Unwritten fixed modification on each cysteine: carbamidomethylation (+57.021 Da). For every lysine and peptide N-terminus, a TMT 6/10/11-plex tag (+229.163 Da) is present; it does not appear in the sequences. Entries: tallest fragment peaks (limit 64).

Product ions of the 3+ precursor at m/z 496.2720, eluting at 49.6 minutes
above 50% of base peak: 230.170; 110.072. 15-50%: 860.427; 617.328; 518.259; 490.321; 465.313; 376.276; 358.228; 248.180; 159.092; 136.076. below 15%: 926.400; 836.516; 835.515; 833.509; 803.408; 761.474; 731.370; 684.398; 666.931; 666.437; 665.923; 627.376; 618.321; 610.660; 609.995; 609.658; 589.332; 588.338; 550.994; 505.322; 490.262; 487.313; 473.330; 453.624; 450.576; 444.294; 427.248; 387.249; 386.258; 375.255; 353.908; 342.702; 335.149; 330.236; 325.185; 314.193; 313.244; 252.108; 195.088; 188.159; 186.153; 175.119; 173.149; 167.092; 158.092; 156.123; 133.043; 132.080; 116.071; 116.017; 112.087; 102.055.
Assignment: QCVWGHNK
Assignment confidence: 99%
Mods: only the fixed ones; Mass error: +1.7 ppm; Matched intensity: 63%; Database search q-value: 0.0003; From protein: Peptidase inhibitor 16 (A0A8C0N1F9); Neutral mass: 1485.794 Da; Order not fixed by the main ion series: none
Peak assignments: 110.072 is Imm-H; 230.170 is cleaved tag; 490.321 is y2; 159.092 is Imm-W; 518.259 is b2; 376.276 is y1; 617.328 is b3; 860.427 is b5; 358.228 is b1; 684.398 is y4; 133.043 is Imm-C(cam); 314.193 is y3^2; 589.332 is a3; 167.092 is internal GH-CO; 803.408 is b4; 195.088 is internal GH; 627.376 is y3; 342.702 is y4^2; 490.262 is precursor-H2O^3; 330.236 is a1; 252.108 is internal HN

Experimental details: Organism of origin: Canis lupus familiaris. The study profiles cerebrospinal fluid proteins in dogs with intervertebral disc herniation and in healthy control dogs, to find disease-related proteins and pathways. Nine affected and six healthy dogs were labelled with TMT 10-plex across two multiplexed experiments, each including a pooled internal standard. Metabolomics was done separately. Recorded for this sample: material: cerebrospinal fluid; multiplexed groups: intervertebral disc herniation and healthy control, with pooled internal standard. Digestion was done with trypsin. Spectra were acquired on Q Exactive Plus.